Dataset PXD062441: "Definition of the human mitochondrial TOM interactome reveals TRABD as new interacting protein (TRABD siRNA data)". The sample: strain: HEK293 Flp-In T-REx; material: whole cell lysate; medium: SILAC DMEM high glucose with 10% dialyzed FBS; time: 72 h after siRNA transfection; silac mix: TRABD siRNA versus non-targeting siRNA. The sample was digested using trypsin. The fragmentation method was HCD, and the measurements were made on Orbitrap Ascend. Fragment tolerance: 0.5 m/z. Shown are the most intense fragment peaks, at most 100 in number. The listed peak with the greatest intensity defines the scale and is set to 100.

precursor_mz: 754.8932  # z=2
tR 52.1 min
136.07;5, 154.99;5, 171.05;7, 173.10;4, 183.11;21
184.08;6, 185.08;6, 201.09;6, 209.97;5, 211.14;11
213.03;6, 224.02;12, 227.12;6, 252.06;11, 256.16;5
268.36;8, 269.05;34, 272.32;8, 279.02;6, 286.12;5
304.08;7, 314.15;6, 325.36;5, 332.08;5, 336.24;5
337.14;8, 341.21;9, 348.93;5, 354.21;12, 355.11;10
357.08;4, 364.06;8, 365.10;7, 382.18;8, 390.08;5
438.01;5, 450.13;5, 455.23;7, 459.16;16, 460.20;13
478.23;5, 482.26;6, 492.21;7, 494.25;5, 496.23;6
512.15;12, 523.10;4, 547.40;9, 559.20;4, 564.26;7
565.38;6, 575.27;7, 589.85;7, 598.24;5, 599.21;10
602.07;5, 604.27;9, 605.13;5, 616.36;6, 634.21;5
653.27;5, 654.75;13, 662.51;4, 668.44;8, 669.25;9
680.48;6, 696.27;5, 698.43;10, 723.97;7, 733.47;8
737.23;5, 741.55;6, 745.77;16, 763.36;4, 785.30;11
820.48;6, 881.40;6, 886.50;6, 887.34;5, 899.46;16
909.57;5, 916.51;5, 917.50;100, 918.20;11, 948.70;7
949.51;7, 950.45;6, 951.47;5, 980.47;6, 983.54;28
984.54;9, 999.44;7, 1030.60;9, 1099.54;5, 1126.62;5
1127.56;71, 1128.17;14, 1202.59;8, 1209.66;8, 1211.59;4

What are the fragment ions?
{"b(3)-NH3": 252.06, "y(2)": 256.16, "b(3)": 269.05, "a(4)": 354.21, "b(4)-H2O": 364.06, "b(4)": 382.18, "y(9) 2+": 459.16, "y(5)": 547.40, "b(6)-NH3": 575.27, "y(6)": 604.27, "y(6) isotope": 605.13, "y(13) 2+": 669.25, "y(7)": 733.47, "precursor-H2O 2+": 745.77, "y(8)": 820.48, "y(9)-H2O": 899.46, "y(9)": 917.50, "y(10)": 1030.60, "y(11)": 1127.56}

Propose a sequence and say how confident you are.
NGPLPIPSEGSGFTK[Label:13C(6)15N(2)]
Certainty: secure, 99%
Competing matches: none

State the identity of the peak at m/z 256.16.
The ion at m/z 256.16 is y(2), corresponding to the last 2 residues (TK), charge 1+.

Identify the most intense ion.
At m/z 917.50: y(9), corresponding to the last 9 residues (PSEGSGFTK), charge 1+.